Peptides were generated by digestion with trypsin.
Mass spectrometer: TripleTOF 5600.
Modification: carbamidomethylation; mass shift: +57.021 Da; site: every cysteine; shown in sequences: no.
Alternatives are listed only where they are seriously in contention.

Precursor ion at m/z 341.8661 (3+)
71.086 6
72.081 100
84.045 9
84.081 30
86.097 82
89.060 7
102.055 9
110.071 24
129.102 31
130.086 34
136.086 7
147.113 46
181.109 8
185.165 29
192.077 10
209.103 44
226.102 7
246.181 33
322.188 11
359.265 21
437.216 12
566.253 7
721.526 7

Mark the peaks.
y1 (147.11); y2 (246.18); y3 (359.27); b2 (209.10); b3 (322.19); b4 (437.22); b5 (566.25); y1-18 (129.10); y1-17 (130.09); a2 (181.11); immonium V (72.08); immonium E-18 (84.05); immonium K-17 (84.08); immonium L/I (86.10); immonium E (102.06); immonium H (110.07)

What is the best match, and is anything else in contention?
AHLDEVIVK
Confidence: 99%

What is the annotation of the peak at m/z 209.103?
m/z 209.103: b2, the first 2 residues (AH), charge 1+.

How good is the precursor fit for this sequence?
That is an error of +0.4 ppm, since the calculated m/z is 341.8660.

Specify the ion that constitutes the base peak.
At m/z 72.081 the ion is immonium V, which denotes the immonium ion of valine.

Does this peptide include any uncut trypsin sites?
None present.